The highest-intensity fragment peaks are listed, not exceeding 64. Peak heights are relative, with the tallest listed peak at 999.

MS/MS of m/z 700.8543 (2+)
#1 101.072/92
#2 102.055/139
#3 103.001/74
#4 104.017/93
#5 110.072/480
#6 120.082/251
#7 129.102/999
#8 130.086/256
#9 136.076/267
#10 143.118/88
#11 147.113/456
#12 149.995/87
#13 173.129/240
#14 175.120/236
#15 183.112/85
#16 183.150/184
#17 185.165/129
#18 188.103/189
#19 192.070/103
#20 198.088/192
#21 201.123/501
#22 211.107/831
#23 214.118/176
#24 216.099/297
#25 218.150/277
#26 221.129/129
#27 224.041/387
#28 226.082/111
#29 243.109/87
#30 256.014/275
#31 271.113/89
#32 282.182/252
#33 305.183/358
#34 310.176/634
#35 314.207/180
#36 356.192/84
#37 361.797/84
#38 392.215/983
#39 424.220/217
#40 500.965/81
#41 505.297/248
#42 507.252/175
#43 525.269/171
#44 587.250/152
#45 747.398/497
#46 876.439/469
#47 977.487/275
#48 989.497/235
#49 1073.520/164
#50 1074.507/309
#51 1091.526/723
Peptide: IN[Ammonia-loss]VNTENQISSAK - 75%
Fragment matches: Q immonium at 101.07, E immonium at 102.06, y1-H2O+ at 129.10, y1-NH3+ at 130.09, y1+ at 147.11, a2+ at 183.11, internal NT-CO at 188.10, internal NT-H2O at 198.09, y2-NH3+ at 201.12, b2+ at 211.11, internal VN at 214.12, internal NT at 216.10, y2+ at 218.15, internal NQ at 243.11, a3+ at 282.18, y3+ at 305.18, b3+ at 310.18, internal NQI at 356.19, y4+ at 392.22, b4+ at 424.22, y5+ at 505.30, b5-H2O+ at 507.25, b5+ at 525.27, y7+ at 747.40, y8+ at 876.44, y9+ at 977.49, y10-H2O+ at 1073.52, y10-NH3+ at 1074.51, y10+ at 1091.53

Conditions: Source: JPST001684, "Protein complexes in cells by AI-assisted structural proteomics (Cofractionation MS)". Species of origin: Bacillus subtilis subsp. subtilis str. 168. Recorded for this sample: strain: 168. Peptides were produced with trypsin as the protease. The peptides were measured on Q Exactive.